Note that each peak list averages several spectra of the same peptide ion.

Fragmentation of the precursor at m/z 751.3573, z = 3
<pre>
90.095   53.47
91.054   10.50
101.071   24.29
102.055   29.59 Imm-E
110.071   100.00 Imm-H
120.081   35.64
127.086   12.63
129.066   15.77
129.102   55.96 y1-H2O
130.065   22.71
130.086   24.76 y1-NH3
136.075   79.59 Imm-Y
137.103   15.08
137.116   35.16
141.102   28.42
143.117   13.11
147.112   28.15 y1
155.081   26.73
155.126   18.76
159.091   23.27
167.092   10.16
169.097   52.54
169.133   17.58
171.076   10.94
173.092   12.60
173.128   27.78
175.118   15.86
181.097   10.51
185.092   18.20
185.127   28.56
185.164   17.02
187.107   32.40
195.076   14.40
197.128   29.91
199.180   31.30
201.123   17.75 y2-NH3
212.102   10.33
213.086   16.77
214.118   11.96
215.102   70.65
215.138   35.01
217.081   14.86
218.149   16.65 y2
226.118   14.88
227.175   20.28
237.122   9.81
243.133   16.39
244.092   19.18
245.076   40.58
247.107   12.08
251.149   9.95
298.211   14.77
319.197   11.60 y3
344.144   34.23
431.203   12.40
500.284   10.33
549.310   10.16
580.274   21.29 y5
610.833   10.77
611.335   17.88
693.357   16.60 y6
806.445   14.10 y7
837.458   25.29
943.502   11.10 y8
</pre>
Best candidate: (+42.01)-VNEIETYM(+15.99)DGVHLIC(+57.02)TTAK
Confidence: good, 90%
Close rivals: nothing close
PTMs: acetylation on the N-terminus, oxidation on M8 and carbamidomethylation on C15
Formula: C96H154N24O34S2
Calculated monoisotopic mass: 2251.0501 Da
Order not shown by the fragments: V1-V11, C15-T16

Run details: Taxonomy: Escherichia coli. Fragmentation technique: HCD.